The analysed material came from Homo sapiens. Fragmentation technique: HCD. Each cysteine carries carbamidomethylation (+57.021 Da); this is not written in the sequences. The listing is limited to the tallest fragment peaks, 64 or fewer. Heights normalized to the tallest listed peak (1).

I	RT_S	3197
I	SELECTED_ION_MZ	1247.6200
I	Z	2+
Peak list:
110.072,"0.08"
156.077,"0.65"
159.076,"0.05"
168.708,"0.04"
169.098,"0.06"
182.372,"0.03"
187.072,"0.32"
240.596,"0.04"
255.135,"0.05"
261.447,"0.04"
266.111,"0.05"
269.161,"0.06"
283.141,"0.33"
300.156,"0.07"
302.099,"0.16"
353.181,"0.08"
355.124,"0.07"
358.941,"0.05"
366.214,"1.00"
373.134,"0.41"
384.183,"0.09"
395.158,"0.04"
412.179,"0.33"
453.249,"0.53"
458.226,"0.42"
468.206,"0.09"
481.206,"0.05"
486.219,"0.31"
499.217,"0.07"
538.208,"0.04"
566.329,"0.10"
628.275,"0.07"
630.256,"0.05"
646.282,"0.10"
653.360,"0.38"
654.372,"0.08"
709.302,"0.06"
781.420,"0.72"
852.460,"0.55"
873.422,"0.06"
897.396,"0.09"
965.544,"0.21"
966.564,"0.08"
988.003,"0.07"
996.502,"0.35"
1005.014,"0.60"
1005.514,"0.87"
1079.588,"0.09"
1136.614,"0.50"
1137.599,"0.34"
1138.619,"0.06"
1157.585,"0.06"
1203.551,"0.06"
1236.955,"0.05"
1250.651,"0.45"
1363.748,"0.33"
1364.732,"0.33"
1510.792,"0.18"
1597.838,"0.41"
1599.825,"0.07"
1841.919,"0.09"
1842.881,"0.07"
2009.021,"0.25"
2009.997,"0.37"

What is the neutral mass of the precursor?
A neutral mass of 2493.225 Da follows from (m/z − 1.00728) × 2.

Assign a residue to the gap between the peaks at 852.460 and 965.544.
They sit 113.084 apart, and that matches leucine or isoleucine (L/I) (residue mass 113.084).

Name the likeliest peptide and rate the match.
ADEGLPANESFLNGNLAGASLSPLH [99%]

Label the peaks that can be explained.
366.21  y3
1005.51  y20++ M+1
781.42  y8
156.08  y1
1005.01  y20++
852.46  y9
453.25  y4
1136.61  y12
1250.65  y13
458.23  a5
373.13  b4
1597.84  y16
653.36  y6
996.50  y20-NH3++
1363.75  y14
283.14  int. PAN
187.07  b2
486.22  b5
2009.02  y20
965.54  y10
1510.79  y15
302.10  int. DEG
566.33  y5
646.28  int. PANESF
897.40  b9
468.21  b5-H2O
1079.59  y11
110.07  Imm-H
300.16  int. EGL
499.22  int. PANES
355.12  b4-H2O
169.10  int. PA
269.16  y2
159.08  a2

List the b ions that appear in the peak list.
b2, b4, b5 and b9.

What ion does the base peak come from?
The ion observed at m/z 366.214 is y3. It represents the last 3 residues (PLH), charge 1+.